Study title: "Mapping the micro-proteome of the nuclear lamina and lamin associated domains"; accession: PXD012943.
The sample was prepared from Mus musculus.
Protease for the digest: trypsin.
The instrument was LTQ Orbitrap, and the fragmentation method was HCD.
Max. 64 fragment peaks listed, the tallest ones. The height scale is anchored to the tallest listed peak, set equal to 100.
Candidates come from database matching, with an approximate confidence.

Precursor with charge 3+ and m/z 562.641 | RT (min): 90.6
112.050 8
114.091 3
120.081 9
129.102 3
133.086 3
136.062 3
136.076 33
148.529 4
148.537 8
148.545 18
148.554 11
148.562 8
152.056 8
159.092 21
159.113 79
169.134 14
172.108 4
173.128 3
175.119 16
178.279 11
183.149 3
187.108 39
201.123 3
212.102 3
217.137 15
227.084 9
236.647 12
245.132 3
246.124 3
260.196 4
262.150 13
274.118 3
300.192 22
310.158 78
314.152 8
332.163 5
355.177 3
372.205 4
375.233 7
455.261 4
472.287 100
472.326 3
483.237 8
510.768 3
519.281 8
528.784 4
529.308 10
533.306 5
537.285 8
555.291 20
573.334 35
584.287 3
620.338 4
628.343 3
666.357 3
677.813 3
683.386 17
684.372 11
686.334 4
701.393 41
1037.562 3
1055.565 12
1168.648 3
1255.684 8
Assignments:
a2	159.113
internal-SL-CO	173.128
y1	175.119
b2	187.108
internal-SL	201.123
internal-LM-CO	217.137
y4++	236.647
internal-LM	245.132
y2	262.150
b3	300.192
internal-LMS-H2O	314.152
internal-LMS	332.163
y3	375.233
y4-NH3	455.261
y4	472.287
internal-K[Biotin]Q	483.237
y7-H2O++	519.281
y5	573.334
internal-K[Biotin]QT	584.287
y9++	628.343
y6-H2O	683.386
y6-NH3	684.372
internal-MSLK[Biotin]	686.334
y6	701.393
y7-H2O	1037.562
y7	1055.565
y8	1168.648
y9	1255.684
ID: SVLMSLK[Biotin]QTPLSR
Reliability: 0.90
Next best: none
Calculated mass: 1684.9004 Da
Intensity explained: 59%
Bond coverage: 11 of 12
Protein's organism: Mus musculus
Observed mass: 1684.901 Da
Stretches of unproven order: S1-V2